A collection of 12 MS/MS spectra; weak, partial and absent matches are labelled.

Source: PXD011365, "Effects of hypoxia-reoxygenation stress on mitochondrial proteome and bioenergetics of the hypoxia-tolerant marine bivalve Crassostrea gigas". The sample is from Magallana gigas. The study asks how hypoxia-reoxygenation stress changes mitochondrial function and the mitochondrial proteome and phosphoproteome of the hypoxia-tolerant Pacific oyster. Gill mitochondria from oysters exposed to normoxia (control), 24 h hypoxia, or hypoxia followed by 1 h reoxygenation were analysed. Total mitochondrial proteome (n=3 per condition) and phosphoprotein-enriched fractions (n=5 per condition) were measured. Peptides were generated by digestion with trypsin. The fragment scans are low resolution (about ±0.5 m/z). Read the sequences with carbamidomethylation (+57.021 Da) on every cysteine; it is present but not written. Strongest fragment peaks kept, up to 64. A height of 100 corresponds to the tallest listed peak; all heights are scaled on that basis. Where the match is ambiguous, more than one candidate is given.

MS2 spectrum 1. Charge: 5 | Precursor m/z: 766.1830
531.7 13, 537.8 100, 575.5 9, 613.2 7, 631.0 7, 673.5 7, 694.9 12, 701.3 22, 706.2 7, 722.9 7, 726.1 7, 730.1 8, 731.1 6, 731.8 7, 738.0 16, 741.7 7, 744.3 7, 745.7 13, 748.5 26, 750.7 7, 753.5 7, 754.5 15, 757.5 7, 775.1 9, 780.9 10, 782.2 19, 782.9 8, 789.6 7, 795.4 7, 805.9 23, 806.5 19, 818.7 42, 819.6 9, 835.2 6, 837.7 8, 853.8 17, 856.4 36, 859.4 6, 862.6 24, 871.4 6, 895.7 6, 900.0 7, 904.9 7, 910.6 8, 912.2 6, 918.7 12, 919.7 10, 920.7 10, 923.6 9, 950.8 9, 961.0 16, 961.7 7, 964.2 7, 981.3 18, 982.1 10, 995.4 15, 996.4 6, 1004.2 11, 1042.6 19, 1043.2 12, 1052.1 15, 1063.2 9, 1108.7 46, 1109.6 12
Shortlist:
1) TEMEPIPFSDILLEENMILPPLHQSVHQESSHK as its M+1 isotope | 90%
Mods: none
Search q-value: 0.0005
Peak labels: 694.9 (y18+++); 701.3 (b6); 738.0 (y19+++); 780.9 (y20+++); 818.7 (y21+++); 856.4 (y22+++); 862.6 (y15++); 995.4 (b17++); 1052.1 (b18++); 1108.7 (b19++)

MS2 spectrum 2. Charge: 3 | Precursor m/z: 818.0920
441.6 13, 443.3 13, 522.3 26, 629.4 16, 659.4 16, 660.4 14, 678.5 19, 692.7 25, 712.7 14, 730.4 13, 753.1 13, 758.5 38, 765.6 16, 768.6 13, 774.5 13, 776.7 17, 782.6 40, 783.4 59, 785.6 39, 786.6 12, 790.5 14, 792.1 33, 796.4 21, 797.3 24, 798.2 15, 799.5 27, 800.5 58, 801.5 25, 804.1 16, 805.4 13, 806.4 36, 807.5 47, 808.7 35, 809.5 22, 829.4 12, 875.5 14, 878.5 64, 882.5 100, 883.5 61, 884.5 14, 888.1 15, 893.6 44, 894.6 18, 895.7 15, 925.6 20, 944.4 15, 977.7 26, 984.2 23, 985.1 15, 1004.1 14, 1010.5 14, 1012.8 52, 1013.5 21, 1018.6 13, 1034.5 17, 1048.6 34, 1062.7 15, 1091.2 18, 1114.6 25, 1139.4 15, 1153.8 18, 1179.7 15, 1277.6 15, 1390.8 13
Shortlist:
1) AVASVGPITVCIDASQPSFQLYK as its M+1 isotope | 75%
2) anything else | 25%
Peak labels: 785.6 (b16++ or y6); 796.4 (b9); 882.5 (y7); 883.5 (y7 M+1); 984.2 (y17++); 1010.5 (y8); 1012.8 (y18++)

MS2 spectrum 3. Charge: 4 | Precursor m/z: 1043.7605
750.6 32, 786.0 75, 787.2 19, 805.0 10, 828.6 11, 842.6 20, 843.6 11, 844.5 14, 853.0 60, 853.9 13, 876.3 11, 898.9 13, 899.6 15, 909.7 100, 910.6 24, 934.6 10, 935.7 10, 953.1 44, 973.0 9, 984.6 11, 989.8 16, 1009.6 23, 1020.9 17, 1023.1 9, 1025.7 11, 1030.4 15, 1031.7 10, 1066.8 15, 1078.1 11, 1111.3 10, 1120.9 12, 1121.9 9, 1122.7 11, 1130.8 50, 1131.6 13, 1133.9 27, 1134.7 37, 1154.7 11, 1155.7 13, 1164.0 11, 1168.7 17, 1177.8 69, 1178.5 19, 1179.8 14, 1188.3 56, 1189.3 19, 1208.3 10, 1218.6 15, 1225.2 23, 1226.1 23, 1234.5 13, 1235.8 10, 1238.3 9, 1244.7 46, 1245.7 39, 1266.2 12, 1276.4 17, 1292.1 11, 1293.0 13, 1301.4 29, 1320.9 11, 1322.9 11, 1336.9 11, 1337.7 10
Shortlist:
1) AAAYALETGDHSLAQAIIDGANISLPHGTLMDSYDELGNR as its M+1 isotope | 85%
2) anything else | 15%
Mods: none
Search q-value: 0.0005
Peak labels: 750.6 (b15++); 786.0 (b16++); 842.6 (b17++); 853.0 (y15++); 909.7 (y16++); 953.1 (y17++ or y8); 1130.8 (y21++); 1177.8 (b24++); 1188.3 (y22++); 1234.5 (b25++); 1244.7 (y23++); 1301.4 (y24++); 1336.9 (y25++)

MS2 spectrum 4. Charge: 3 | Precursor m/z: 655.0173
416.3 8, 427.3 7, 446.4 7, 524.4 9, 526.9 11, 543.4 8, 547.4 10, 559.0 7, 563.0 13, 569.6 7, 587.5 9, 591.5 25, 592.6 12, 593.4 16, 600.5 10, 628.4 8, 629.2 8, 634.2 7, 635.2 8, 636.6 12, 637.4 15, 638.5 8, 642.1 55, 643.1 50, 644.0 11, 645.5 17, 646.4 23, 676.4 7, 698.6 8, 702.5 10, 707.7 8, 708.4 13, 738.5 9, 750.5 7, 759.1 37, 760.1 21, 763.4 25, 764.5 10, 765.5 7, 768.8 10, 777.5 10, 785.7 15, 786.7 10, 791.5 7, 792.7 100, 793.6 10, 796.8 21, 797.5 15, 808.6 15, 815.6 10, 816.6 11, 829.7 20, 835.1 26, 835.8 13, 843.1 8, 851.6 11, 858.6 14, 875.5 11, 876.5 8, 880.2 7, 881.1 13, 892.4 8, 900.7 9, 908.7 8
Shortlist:
1) LAQNPVDLNSFSMVVVTK as its M+1 isotope | 85%
2) anything else | 15%
Mods: none
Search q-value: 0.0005
Peak labels: 427.3 (b4); 446.4 (y4); 524.4 (b5); 526.9 (b10++); 600.5 (b11++); 676.4 (y6); 738.5 (b7); 759.1 (b14++); 763.4 (y7); 764.5 (y7 M+1); 808.6 (b15++); 851.6 (b8); 908.7 (b17++)

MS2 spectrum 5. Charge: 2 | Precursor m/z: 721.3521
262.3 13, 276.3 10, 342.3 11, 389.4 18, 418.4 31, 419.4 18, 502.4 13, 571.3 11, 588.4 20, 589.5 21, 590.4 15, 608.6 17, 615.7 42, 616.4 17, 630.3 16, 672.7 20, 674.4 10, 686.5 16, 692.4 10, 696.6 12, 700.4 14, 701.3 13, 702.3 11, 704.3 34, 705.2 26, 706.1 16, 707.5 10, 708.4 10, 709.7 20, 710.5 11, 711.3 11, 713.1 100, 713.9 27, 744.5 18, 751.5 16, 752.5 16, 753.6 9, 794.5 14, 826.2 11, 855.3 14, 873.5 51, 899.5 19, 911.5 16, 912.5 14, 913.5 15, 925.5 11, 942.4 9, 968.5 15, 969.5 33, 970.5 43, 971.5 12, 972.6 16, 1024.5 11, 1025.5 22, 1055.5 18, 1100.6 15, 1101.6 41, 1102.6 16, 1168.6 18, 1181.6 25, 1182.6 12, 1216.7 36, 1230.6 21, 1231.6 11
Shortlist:
1) VLEMGCYGLGVSR as its M+1 isotope | 85%
2) anything else | 15%
Mods: only the fixed ones
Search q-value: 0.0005
Peak labels: 262.3 (y2); 342.3 (b3); 418.4 (y4); 502.4 (a5); 571.3 (y6-NH3); 588.4 (y6); 751.5 (y7); 911.5 (y8); 968.5 (y9)

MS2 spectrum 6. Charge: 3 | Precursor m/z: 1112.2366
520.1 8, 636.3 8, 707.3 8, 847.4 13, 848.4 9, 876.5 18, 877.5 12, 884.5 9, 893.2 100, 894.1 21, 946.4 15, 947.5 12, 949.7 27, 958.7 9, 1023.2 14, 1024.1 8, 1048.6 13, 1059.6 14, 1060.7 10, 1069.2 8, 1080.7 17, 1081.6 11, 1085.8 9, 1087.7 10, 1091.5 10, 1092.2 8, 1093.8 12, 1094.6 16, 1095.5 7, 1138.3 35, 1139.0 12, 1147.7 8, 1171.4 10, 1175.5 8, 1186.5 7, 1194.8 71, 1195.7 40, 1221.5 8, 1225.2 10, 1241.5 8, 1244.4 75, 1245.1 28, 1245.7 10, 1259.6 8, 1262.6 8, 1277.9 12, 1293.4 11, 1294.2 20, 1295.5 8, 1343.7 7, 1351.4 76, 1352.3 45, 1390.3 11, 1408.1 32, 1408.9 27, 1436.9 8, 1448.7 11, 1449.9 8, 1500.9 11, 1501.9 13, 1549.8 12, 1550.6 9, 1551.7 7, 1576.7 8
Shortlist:
1) FGEWIDVVIDDFLPTQNNQLIYIHSQTK as its M+1 isotope | 85%
2) anything else | 15%
Mods: none
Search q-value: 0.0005
Peak labels: 520.1 (b4); 847.4 (b7); 848.4 (b7 M+1); 876.5 (y7); 877.5 (y7 M+1); 893.2 (y15++); 946.4 (b8); 949.7 (y16++); 1023.2 (y17++); 1059.6 (b9); 1060.7 (b9 M+1); 1080.7 (y18++); 1138.3 (y19++); 1194.8 (y20++); 1244.4 (y21++); 1351.4 (y23++); 1408.1 (y24++); 1500.9 (y25++); 1549.8 (b13); 1550.6 (b13 M+1)

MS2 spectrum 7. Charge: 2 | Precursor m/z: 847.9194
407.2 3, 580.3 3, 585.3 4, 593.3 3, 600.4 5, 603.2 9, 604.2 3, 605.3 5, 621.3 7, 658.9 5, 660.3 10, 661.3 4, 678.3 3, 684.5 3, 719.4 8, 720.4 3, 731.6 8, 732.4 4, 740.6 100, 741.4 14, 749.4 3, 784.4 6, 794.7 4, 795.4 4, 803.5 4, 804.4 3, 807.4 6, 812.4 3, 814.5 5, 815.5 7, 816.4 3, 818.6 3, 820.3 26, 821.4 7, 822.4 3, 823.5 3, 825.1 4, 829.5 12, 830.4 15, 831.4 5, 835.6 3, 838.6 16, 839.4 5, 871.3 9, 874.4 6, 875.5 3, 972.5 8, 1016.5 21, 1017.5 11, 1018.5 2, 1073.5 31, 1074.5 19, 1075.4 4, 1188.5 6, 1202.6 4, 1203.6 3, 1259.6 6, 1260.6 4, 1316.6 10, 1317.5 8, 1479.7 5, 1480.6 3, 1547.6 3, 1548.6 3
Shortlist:
1) TIYGGEGPVTNTEEVK as its M+1 isotope | 99%
Mods: none
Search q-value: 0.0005
Peak labels: 407.2 (a4); 603.2 (b6-H2O); 605.3 (y5); 621.3 (b6); 658.9 (y13++); 660.3 (b7-H2O); 678.3 (b7); 719.4 (y6); 720.4 (y6 M+1); 740.6 (y14++); 820.3 (y7); 821.4 (y7 M+1); 838.6 (prec-H2O++); 874.4 (b9); 875.5 (b9 M+1); 1016.5 (y9); 1017.5 (y9 M+1); 1073.5 (y10); 1074.5 (y10 M+1); 1202.6 (y11); 1203.6 (y11 M+1); 1259.6 (y12); 1260.6 (y12 M+1); 1316.6 (y13); 1317.5 (y13 M+1); 1479.7 (y14); 1480.6 (y14 M+1); 1547.6 (b15); 1548.6 (b15 M+1)

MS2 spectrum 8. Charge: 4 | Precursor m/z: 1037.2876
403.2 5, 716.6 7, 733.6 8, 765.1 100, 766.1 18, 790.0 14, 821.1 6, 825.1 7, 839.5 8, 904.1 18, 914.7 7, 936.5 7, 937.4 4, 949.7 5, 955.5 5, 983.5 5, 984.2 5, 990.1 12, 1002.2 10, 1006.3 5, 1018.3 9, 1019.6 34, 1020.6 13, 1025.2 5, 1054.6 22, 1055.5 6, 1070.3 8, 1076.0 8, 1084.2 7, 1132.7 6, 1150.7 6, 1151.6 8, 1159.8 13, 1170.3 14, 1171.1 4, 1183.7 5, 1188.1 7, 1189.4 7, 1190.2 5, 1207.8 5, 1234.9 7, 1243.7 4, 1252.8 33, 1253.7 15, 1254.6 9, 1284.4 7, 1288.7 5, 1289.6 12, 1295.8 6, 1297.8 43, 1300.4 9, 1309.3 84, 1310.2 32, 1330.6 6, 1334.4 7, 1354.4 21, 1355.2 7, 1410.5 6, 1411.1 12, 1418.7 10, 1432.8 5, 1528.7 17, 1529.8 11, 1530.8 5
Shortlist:
1) TFGDGLVHSSHIDVLVEGDEPLGEIPPPSLTPEIHEIAK as its M+1 isotope | 90%
Mods: none
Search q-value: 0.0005
Peak labels: 403.2 (b4-H2O); 716.6 (y13++); 733.6 (b14++); 765.1 (y14++); 790.0 (b15++); 839.5 (y7); 904.1 (b17++); 936.5 (y8); 937.4 (y8 M+1); 983.5 (b10-H2O); 990.1 (b19++); 1019.6 (y19++); 1054.6 (b20++); 1084.2 (y20++); 1159.8 (b22++); 1170.3 (y22++); 1188.1 (b23++); 1234.9 (y23++); 1243.7 (b24-H2O++); 1252.8 (b24++); 1284.4 (y24++); 1300.4 (b25-H2O++); 1309.3 (b25++); 1528.7 (y14); 1529.8 (y14 M+1)

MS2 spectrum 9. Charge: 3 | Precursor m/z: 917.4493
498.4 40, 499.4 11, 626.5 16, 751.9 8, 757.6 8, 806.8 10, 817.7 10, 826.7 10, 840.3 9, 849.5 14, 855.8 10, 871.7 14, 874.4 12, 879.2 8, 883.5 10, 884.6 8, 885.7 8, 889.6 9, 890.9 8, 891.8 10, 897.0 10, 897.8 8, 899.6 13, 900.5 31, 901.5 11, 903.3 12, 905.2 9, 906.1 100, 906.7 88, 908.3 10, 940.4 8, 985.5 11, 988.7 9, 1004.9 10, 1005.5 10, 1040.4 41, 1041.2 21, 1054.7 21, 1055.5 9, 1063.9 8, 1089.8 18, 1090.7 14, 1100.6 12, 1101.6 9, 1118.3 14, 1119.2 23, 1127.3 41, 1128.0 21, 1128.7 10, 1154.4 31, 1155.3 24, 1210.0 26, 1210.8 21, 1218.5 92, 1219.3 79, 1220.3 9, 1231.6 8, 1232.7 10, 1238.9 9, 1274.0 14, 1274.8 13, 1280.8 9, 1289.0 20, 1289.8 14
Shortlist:
1) WQQEVAETVFEAINQDTDKLEQK as its M+1 isotope | 50%
2) WQQEVAETVFEAIN[Deamidated]QDTDKLEQK | 10%
3) anything else | 40%
The 1 Da shift has two readings: isotope or deamidation.
Peak labels (first sequence): 889.6 (y15++); 1040.4 (y18++); 1089.8 (y19++); 1154.4 (y20++); 1218.5 (y10 or b10)

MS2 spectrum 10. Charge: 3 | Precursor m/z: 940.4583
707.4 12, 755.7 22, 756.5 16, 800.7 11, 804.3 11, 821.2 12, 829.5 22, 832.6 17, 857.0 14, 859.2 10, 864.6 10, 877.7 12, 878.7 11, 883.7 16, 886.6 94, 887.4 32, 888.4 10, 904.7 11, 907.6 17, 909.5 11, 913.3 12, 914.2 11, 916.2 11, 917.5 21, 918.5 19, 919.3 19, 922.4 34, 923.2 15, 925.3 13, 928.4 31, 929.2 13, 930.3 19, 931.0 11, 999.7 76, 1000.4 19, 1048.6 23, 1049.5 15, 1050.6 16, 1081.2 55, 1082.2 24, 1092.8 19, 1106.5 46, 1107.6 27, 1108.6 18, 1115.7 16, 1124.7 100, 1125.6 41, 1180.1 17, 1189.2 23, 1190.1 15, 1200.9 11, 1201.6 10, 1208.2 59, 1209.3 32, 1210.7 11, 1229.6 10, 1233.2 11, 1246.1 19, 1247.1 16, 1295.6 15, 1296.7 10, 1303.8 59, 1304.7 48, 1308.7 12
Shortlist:
1) VLDNESYLLNM[Oxidation]PHGLPSFETIEAGR as its M+1 isotope | 55%
2) VLDN[Deamidated]ESYLLNM[Oxidation]PHGLPSFETIEAGR | 25%
3) anything else | 20%
Peak labels (first sequence): 707.4 (y13++); 800.7 (b14++); 829.5 (y15++); 857.0 (b15++); 886.6 (y16++); 917.5 (b8-NH3); 922.4 (y8); 999.7 (y18++); 1081.2 (y19++); 1106.5 (y10); 1107.6 (y10 M+1); 1124.7 (y20++); 1189.2 (y21++); 1246.1 (y22++); 1303.8 (y23++); 1308.7 (b11)

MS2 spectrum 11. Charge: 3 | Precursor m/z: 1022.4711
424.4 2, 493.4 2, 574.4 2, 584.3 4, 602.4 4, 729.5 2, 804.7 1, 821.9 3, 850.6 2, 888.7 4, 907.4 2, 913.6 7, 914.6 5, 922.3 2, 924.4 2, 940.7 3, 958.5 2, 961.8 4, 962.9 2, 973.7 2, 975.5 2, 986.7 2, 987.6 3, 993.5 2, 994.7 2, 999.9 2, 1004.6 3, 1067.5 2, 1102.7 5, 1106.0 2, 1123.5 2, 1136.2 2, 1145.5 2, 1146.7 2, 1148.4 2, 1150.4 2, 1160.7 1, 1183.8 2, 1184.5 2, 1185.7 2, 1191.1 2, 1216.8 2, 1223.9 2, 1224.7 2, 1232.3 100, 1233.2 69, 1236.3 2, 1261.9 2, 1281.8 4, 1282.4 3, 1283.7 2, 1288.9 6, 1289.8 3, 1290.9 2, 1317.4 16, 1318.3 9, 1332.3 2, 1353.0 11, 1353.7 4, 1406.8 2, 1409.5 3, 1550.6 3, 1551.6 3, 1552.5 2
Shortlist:
1) CSIAGIPYGCGEDEVHGFSDPSLIEN[Deamidated]LK | 45%
2) CSIAGIPYGCGEDEVHGFSDPSLIENLK as its M+1 isotope | 45%
The 1 Da shift has two readings: isotope or deamidation.
Peak labels (first sequence): 584.3 (b6-H2O); 602.4 (b6); 975.5 (b18++); 1067.5 (b20-H2O++); 1102.7 (y20++); 1232.3 (y22++); 1281.8 (b24++); 1288.9 (y23++); 1317.4 (y24++); 1353.0 (y25++)

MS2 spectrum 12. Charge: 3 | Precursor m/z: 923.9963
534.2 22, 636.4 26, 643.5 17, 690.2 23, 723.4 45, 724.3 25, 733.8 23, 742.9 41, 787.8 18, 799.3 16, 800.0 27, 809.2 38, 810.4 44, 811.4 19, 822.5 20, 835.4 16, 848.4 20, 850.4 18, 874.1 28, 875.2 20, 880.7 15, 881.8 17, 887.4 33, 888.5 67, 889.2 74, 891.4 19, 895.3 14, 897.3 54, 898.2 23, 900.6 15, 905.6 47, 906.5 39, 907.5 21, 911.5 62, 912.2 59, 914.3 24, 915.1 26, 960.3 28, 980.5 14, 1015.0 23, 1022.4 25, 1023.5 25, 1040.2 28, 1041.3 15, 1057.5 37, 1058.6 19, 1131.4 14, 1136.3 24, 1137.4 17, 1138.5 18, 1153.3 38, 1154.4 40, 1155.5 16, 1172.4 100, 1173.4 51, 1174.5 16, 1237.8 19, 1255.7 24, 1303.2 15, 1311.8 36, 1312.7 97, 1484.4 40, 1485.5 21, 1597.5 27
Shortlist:
1) CDGQNDCGDMSDEIDCSSSCSELK as its M+1 isotope | 99%
Mods: only the fixed ones
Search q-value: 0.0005
Peak labels: 636.4 (y5); 643.5 (y11++); 690.2 (b6); 723.4 (y6); 724.3 (y6 M+1); 733.8 (b13-H2O++); 742.9 (b13++); 799.3 (b14++); 809.2 (y14++); 810.4 (y7); 811.4 (y7 M+1); 889.2 (b8-H2O); 897.3 (y8); 898.2 (y8 M+1); 960.3 (y17++); 980.5 (b17++); 1015.0 (b18-H2O++); 1022.4 (b9); 1057.5 (y9); 1058.6 (y9 M+1); 1136.3 (b10-NH3); 1137.4 (b10-NH3 M+1); 1138.5 (b20-H2O++); 1153.3 (b10); 1154.4 (y10-H2O or y20++); 1172.4 (y10); 1173.4 (y10 M+1); 1311.8 (b23++); 1484.4 (b13); 1485.5 (b13 M+1); 1597.5 (b14)